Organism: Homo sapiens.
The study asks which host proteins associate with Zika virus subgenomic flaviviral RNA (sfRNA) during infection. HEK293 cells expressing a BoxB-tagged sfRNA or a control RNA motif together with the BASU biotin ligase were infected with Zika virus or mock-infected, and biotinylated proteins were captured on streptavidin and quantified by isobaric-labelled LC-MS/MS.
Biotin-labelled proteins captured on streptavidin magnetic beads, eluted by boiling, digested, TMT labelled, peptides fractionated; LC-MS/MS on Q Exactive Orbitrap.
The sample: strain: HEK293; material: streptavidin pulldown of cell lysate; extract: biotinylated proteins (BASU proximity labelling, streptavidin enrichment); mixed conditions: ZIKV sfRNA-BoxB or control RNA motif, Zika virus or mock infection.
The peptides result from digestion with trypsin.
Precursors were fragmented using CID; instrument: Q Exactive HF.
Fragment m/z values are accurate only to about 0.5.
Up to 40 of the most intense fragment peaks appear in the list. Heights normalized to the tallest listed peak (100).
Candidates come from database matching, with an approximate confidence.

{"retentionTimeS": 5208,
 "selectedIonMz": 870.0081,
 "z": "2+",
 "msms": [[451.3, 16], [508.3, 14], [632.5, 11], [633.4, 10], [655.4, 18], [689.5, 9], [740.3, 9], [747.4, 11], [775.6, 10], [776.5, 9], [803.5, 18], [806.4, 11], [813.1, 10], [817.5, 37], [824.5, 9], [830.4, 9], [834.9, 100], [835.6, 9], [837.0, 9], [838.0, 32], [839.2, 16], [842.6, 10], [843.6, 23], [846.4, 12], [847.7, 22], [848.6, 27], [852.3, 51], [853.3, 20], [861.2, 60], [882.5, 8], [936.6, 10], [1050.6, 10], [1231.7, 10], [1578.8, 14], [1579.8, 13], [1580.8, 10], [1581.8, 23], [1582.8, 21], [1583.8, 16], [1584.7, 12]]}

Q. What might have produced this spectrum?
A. [+304.2071]-QQQNAPLFGK[+304.2071]
Probability correct: 99%

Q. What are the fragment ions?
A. 861.2 = precursor-H2O++; 848.6 = y5-NH3; 803.5 = b4; 655.4 = y3; 451.3 = y1; 508.3 = y2; 846.4 = a5; 775.6 = a4; 936.6 = y6; 1050.6 = y7; 1231.7 = b8; 689.5 = b3

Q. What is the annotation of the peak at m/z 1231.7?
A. The identity of the m/z 1231.7 peak is b8: the first 8 residues (QQQNAPLF), charge 1+.

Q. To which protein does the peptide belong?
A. Coiled-coil domain-containing protein 102A (CCDC102A, Q96A19), residues 512 to 521.

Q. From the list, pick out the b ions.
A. b3, b4 and b8.